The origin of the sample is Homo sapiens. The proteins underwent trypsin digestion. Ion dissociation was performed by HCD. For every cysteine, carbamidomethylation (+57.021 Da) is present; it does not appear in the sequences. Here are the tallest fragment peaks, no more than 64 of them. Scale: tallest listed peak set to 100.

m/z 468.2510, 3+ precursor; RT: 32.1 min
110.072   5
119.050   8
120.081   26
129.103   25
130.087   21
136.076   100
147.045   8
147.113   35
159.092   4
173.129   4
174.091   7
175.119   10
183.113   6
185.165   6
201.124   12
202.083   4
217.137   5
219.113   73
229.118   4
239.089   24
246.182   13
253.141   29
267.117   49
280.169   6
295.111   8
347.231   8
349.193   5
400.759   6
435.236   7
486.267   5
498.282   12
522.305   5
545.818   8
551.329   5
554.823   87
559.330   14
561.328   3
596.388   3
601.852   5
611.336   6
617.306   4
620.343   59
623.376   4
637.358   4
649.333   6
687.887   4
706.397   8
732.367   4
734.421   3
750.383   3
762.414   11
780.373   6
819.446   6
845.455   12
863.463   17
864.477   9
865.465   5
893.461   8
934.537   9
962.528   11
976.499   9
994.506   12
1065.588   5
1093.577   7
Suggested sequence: YMLTRDYLTVK
Conf.: confident
Alternative assignments: none
Elemental formula: C64H103N15O18S
Monoisotopic mass: 1401.7326 Da
Backbone bonds with an ion: 7 of 10
Source protein: Serine/threonine-protein phosphatase 2A 55 kDa regulatory subunit B gamma isoform (PPP2R2C, Q9Y2T4)
Measured neutral mass: 1401.731 Da
Ions assigned:
129.10 → y1-H2O
130.09 → y1-NH3
136.08 → immonium Y
147.11 → y1
173.13 → internal TV-CO
183.11 → internal TV-H2O
201.12 → internal TV
246.18 → y2
267.12 → a2
295.11 → b2
347.23 → y3
486.27 → internal LTRD
498.28 → y8++
545.82 → y9-H2O++
554.82 → y9++
611.34 → y10-H2O++
620.34 → y10++
623.38 → y5
780.37 → b6